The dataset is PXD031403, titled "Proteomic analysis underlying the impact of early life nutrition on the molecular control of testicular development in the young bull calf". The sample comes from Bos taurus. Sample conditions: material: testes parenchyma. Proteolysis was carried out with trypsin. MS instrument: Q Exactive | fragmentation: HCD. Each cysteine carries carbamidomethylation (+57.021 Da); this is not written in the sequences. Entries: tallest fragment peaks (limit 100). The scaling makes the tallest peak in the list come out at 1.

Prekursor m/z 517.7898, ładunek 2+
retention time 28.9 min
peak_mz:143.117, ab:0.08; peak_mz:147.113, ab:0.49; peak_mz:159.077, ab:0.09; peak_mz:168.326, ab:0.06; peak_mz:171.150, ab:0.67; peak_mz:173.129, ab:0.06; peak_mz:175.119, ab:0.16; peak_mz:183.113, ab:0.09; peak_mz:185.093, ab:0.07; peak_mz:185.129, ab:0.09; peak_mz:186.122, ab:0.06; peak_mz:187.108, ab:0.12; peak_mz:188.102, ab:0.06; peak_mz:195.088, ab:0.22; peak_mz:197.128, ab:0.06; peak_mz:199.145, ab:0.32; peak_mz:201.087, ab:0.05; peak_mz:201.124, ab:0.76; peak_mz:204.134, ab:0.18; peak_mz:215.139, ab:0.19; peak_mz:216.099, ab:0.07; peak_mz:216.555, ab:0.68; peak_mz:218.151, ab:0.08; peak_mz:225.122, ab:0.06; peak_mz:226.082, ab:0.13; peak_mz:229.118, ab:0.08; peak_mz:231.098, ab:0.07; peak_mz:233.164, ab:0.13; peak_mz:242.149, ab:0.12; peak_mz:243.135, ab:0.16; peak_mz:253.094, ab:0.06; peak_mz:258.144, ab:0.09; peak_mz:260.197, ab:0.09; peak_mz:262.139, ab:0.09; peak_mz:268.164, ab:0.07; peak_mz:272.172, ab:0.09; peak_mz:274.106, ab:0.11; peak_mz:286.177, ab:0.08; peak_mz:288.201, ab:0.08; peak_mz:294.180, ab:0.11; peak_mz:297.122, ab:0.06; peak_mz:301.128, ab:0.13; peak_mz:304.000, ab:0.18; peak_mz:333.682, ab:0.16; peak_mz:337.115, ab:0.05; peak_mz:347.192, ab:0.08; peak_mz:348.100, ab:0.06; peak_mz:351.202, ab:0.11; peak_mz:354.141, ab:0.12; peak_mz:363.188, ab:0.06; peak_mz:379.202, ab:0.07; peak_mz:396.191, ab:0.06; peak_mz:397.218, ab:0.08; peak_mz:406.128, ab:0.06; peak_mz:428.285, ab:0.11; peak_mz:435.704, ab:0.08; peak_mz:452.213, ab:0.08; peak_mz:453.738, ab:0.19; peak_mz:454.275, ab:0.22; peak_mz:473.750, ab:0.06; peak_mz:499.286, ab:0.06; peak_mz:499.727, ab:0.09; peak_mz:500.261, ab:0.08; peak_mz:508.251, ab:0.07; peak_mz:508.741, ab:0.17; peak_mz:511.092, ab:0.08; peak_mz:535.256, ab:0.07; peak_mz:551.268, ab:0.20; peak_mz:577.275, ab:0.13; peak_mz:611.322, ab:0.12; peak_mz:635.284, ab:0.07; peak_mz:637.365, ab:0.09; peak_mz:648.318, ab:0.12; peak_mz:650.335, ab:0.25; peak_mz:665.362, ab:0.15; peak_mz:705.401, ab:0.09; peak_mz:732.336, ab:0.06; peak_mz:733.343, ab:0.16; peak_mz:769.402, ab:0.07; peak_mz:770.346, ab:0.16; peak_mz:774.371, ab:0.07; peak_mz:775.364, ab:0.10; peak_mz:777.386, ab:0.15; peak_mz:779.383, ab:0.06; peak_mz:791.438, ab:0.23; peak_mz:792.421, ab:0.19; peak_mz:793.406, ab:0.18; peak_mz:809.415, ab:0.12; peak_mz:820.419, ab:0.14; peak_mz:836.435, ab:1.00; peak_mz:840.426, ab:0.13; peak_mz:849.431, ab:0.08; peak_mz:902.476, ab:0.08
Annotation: 147.113 y1; 363.188 y3; 551.268 y5; 650.335 y6; 836.435 y8; 199.145 b2; 286.177 b3; 258.144 y2-H2O; 268.164 b3-H2O; 171.150 a2
Best match: VVSVVSTSEK [confident, 99%]
Modified residues: none
Calculated monoisotopic mass: 1033.5655 Da
Share of listed intensity explained: 24%
Bond coverage: 6 of 9
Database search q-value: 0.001
From protein: AT-rich interactive domain-containing protein 4A (ARID4A, E1BGK1)
Position in protein: 178-187
Species: Bos taurus
Precursor neutral mass: 1033.565 Da
Order not shown by the fragments: S6-T7, S8-E9